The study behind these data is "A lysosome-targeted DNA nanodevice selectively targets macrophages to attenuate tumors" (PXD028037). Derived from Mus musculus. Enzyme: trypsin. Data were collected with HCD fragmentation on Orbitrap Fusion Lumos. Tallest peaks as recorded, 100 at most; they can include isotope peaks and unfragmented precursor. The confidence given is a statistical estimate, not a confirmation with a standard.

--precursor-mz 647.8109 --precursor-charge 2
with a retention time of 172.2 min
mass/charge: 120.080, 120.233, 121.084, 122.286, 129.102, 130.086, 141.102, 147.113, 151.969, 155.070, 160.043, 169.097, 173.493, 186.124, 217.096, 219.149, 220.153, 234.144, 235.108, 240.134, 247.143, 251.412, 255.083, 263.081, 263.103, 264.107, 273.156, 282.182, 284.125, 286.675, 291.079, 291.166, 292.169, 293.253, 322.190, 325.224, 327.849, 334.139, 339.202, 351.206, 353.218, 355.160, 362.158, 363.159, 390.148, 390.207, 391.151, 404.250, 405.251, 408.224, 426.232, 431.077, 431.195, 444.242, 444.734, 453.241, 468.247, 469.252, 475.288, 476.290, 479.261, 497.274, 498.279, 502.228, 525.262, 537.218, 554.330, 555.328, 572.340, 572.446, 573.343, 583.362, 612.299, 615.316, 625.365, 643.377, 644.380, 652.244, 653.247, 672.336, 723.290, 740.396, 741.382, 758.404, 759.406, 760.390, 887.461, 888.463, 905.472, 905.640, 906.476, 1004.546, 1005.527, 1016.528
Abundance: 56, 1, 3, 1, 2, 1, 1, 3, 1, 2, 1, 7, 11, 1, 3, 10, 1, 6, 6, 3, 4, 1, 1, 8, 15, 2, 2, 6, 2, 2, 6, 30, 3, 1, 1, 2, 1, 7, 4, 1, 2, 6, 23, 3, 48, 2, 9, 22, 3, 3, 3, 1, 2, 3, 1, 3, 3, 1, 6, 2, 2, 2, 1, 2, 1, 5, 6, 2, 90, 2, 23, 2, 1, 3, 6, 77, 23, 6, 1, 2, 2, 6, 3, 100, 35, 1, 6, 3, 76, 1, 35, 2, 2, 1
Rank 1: C[+39.9949]FVFDAPALGSK
Match confidence: likely, 75%
Alternative assignments: none
Ions assigned:
imm F: 120.080
imm F isotope: 121.084
y1-H2O: 129.102
y1-NH3: 130.086
AP-CO internal: 141.102
y1: 147.113
AP internal: 169.097
FV-CO internal: 219.149
FV-CO internal isotope: 220.153
y2: 234.144
FD-CO internal: 235.108
APA internal: 240.134
FV internal: 247.143
FD internal: 263.103
FD internal isotope: 264.107
y3-H2O: 273.156
PAL internal: 282.182
DAP internal: 284.125
y6^2+: 286.675
b2: 291.079
y3: 291.166
y3 isotope: 292.169
y7^2+: 322.190
FDA internal: 334.139
PALG internal: 339.202
APAL internal: 353.218
DAPA internal: 355.160
b3: 390.148
b3 isotope: 391.151
y4: 404.250
y4 isotope: 405.251
PALGS internal: 426.232
FDAP internal: 431.195
y9^2+: 453.241
y5: 475.288
y5 isotope: 476.290
b4: 537.218
y6-H2O: 554.330
y6: 572.340
y6 isotope: 573.343
y7-H2O: 625.365
y7: 643.377
y7 isotope: 644.380
b5: 652.244
b5 isotope: 653.247
y8-H2O: 740.396
y8-NH3: 741.382
y8: 758.404
y8 isotope: 759.406
y9-H2O: 887.461
y9-H2O isotope: 888.463
y9: 905.472
y9 isotope: 906.476
y10: 1004.546